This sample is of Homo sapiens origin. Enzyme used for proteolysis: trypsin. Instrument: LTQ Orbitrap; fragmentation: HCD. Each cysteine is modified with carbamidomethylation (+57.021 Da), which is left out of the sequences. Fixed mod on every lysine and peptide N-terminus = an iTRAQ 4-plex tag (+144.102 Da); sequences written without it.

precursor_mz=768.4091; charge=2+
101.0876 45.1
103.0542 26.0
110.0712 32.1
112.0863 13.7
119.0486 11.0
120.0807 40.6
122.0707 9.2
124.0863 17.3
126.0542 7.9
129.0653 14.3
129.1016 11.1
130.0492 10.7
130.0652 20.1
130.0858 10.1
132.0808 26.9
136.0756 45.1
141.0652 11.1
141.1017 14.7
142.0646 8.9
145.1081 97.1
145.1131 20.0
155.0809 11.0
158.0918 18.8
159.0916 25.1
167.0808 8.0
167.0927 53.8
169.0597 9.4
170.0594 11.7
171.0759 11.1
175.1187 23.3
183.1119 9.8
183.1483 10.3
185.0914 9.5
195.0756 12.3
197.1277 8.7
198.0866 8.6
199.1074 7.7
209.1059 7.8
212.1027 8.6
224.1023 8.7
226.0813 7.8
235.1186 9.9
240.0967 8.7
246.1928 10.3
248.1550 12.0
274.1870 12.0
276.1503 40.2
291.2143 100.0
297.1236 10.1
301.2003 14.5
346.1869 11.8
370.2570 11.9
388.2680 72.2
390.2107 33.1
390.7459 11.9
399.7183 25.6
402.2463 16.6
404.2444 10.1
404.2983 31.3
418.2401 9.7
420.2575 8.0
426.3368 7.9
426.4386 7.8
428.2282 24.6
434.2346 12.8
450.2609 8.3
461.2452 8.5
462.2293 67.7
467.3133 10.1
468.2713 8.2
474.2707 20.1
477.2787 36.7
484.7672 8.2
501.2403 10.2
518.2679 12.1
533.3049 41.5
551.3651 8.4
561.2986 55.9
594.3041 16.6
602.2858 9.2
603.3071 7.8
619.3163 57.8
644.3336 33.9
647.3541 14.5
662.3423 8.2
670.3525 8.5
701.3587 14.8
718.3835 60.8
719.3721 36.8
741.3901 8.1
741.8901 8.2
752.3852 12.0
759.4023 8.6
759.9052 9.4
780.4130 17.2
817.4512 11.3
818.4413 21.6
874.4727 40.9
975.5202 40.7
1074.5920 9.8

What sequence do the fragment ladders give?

Precursor neutral mass is 1534.804 Da (m/z 768.4091, charge state 2+).

The y-ion series, read from the C-terminus, with a start of 19.018 (water plus a proton):
y1 175.1187: +156.1009 = R
y 390.2107: +215.0920 = a mass that would fit N + T, or Q + S
y 518.2679: +128.0572 = Q
y 619.3163: +101.0484 = T
y 718.3835: +99.0672 = V
y 817.4512: +99.0677 = V
y 874.4727: +57.0215 = G
y 975.5202: +101.0475 = T
y 1074.5920: +99.0718 = V
Remaining mass between the last y ion and MH+: 461.22 = a mass that would fit M + W, after taking off the terminal +144.10

b series, N-terminal residue first, counted from a proton (1.007):
b1 276.1503: +275.1430 = M with the terminal +144.10
b2 462.2293: +186.0790 = W
b3 561.2986: +99.0693 = V
b4 662.3423: +101.0437 = T
b5 719.3721: +57.0298 = G
b6 818.4413: +99.0692 = V

These steps get as far as MWVTGVVTQ[215.0920]R, leaving the gaps open.

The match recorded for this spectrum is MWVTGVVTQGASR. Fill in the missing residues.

215.0920 = GAS (calculated 215.091)
The whole peptide comes to 1534.805 Da, against 1534.804 measured.

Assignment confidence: 99%
Interpreted peaks:
175.12: y1
390.21: y4
518.27: y5
619.32: y6
718.38: y7
817.45: y8
874.47: y9
975.52: y10
1074.59: y11
276.15: b1
462.23: b2
561.30: b3
662.34: b4
719.37: b5
818.44: b6
158.09: y1-NH3
501.24: y5-NH3
602.29: y6-NH3
644.33: b4-H2O
701.36: b5-H2O
248.16: a1
434.23: a2
533.30: a3
759.40: parent-H2O^2
759.91: parent-NH3^2
112.09: imm. R-NH3
159.09: imm. W
145.11: tag ion